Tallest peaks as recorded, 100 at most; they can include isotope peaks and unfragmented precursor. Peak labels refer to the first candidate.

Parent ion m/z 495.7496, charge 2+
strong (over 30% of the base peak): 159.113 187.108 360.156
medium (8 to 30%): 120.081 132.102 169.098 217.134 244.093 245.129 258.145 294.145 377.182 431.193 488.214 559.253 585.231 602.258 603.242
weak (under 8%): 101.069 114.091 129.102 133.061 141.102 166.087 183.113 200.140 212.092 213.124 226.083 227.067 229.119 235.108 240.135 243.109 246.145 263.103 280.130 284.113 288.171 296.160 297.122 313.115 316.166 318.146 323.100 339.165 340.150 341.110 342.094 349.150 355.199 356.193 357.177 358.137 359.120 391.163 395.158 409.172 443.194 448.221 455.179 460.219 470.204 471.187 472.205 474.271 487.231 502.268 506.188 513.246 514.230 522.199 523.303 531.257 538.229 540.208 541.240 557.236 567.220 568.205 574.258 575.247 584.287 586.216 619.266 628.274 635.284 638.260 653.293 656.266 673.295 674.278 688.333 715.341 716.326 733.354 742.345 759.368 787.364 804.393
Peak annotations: 132.102 = y1, 246.145 = y2, 733.354 = y6, 804.393 = y7, 187.108 = b2, 258.145 = b3, 355.199 = b4, 502.268 = b5, 114.091 = y1-18, 229.119 = y2-17, 356.193 = y3-18, 357.177 = y3-17, 472.205 = y4-17, 715.341 = y6-18, 716.326 = y6-17, 787.364 = y7-17, 169.098 = b2-18, 240.135 = b3-18, 159.113 = a2, 474.271 = a5, 487.231 = parent-17^2, 316.166 = int APF, 358.137 = int DQN, 360.156 = int PFD, 391.163 = int FDQ, 431.193 = int APFD, 488.214 = int PFDQ, 602.258 = int PFDQN, 120.081 = immonium F
Best candidate: SVAPFDQNL - 99%
Mods: none
Elemental formula: C44H67N11O15
Error: +2.9 ppm
Intensity explained: 56%
Backbone bonds with an ion: 6 of 8
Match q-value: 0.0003
Protein match: Ubiquitin carboxyl-terminal hydrolase 48 (USP48, Q86UV5)
Protein positions: 967-975
Measured neutral mass: 989.485 Da

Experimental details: The sample material stems from Homo sapiens. These peptides were analyzed without prior protease digestion. The data come from Orbitrap Fusion.